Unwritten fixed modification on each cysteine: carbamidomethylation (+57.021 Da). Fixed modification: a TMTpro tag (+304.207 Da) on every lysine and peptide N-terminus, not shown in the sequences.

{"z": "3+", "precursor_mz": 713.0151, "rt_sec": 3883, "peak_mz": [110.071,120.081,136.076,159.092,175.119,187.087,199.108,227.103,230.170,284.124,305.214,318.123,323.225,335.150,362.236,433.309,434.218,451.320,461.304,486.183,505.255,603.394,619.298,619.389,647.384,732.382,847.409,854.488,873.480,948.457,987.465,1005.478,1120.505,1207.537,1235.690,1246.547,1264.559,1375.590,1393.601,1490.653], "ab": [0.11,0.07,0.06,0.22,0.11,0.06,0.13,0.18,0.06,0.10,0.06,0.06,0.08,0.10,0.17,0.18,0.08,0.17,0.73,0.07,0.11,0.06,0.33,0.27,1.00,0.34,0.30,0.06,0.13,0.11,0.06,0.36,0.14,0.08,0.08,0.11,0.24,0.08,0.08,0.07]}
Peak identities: {"175.119": "y1", "335.150": "y2", "434.218": "y3", "505.255": "y4", "619.298": "y5", "732.382": "y6", "847.409": "y7", "948.457": "y8", "1005.478": "y9", "1120.505": "y10", "1207.537": "y11", "1264.559": "y12", "1393.601": "y13", "1490.653": "y14", "362.236": "b1", "461.304": "b2", "647.384": "b3", "873.480": "b5", "318.123": "y2-NH3", "987.465": "y9-H2O", "1246.547": "y12-H2O", "1375.590": "y13-H2O", "433.309": "a2", "619.389": "a3", "199.108": "int. PE-CO", "227.103": "int. PE", "284.124": "int. PEG", "486.183": "int. PEGSD", "159.092": "Imm-W", "305.214": "cleaved tag"}
Sequence: GVWPEGSDGTDINAVCR
Assignment confidence: almost certain
Molecular formula: C84[13C]7H142N24[15N]2O31S
Calculated mass: 2136.0231 Da
Explained intensity: 88%
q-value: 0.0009
Protein: Echinoderm microtubule-associated protein-like 1 (Eml1, Q4V8C3)
Protein's organism: Rattus norvegicus
Observed mass: 2136.023 Da

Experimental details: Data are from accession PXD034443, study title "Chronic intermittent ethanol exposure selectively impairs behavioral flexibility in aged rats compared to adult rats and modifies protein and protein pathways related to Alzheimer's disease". Sample: Rattus norvegicus. Sample conditions: material: hippocampus; time: young adult (8 weeks old at start); tmt mix: ethanol gavage and water gavage rats; fraction: 17. The proteins were cleaved with trypsin. Run on Q Exactive HF.